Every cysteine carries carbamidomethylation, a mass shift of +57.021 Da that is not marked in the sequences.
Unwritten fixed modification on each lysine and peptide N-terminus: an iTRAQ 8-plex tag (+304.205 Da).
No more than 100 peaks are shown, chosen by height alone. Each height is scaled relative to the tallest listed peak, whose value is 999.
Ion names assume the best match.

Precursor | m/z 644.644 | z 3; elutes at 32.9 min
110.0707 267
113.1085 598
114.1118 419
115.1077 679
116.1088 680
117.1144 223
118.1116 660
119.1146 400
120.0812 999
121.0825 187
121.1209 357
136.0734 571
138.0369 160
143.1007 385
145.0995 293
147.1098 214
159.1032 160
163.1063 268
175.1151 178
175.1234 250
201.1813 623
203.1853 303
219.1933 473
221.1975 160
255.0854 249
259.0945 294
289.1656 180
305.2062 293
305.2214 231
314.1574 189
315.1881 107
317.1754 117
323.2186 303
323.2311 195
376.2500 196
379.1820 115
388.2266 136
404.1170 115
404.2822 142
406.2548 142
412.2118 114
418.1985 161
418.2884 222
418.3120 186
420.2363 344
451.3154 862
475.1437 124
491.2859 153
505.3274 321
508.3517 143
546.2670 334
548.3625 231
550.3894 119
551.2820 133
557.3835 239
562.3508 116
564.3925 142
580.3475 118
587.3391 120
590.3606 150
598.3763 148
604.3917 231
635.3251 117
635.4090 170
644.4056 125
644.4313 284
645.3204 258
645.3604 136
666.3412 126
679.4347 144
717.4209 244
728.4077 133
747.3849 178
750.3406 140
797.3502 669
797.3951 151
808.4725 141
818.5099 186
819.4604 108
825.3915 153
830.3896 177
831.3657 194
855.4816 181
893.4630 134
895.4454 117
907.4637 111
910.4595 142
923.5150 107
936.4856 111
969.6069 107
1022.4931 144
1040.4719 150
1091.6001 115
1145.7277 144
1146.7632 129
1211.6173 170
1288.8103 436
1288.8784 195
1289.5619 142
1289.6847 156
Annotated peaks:
- 289.1656: y2
- 418.1985: y3
- 546.2670: y4
- 893.4630: y7
- 1022.4931: y8
- 420.2363: b1
- 551.2820: b2
- 797.3502: b4
- 113.1085: reporter
- 114.1118: reporter
- 115.1077: reporter
- 116.1088: reporter
- 117.1144: reporter
- 118.1116: reporter
- 119.1146: reporter
- 121.1209: reporter
Peptide call: DMMDIEFTVQENR, 90%
Elemental formula: C74[13C]7H130N21[15N]O28S2
Calculated mass: 1930.9072 Da
Matched intensity: 26%
Observed mass: 1930.910 Da
Residues the ladder does not order: M3-D4, F7-V9, N12-R13

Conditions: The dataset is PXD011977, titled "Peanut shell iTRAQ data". Sampled organism(s): Arachis hypogaea. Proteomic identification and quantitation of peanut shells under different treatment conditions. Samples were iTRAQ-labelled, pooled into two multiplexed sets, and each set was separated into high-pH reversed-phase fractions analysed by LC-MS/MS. The sample: run type: fraction series; material: shell; extract: high-pH reversed-phase peptide fraction; itraq channels: mixed treatment conditions. The proteins had been digested by trypsin. Spectra from TripleTOF 5600.